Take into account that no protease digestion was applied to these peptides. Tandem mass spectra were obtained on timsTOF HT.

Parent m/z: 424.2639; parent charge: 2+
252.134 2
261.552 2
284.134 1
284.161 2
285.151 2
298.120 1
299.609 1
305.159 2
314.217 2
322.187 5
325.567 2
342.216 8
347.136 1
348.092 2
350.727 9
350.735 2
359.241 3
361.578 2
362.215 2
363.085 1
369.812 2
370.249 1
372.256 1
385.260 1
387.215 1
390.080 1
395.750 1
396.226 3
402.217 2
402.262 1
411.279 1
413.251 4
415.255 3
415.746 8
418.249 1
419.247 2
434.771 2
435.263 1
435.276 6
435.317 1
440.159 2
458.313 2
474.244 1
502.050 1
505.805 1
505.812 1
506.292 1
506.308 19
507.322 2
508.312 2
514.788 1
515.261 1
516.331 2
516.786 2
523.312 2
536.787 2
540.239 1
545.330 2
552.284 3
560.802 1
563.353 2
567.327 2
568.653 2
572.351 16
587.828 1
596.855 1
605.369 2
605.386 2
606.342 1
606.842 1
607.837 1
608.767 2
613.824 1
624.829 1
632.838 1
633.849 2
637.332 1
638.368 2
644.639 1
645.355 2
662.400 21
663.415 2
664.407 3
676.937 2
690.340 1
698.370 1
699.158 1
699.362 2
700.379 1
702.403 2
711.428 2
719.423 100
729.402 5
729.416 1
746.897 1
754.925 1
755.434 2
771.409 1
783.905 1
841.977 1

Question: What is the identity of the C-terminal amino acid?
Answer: F (phenylalanine).

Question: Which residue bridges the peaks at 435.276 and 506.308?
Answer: Subtraction gives 71.032, which matches the residue mass of alanine (A) (71.037).

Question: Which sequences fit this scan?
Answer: KGGVAIRF [near certain, 99%]

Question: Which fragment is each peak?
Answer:
322.187	y2
435.276	y3
506.308	y4
605.369	y5
662.400	y6
719.423	y7
342.216	b4
413.251	b5
305.159	y2-NH3
418.249	y3-NH3
702.403	y7-NH3
396.226	b5-NH3
314.217	a4
415.255	parent-H2O++
415.746	parent-NH3++

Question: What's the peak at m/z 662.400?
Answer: Ion: y6. m/z: 662.400. Corresponds to the last 6 residues (GVAIRF), charge 1+.

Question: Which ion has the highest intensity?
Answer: m/z 719.423 is assigned as y7, that is, the last 7 residues (GGVAIRF), charge 1+.

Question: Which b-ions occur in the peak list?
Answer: b4 and b5.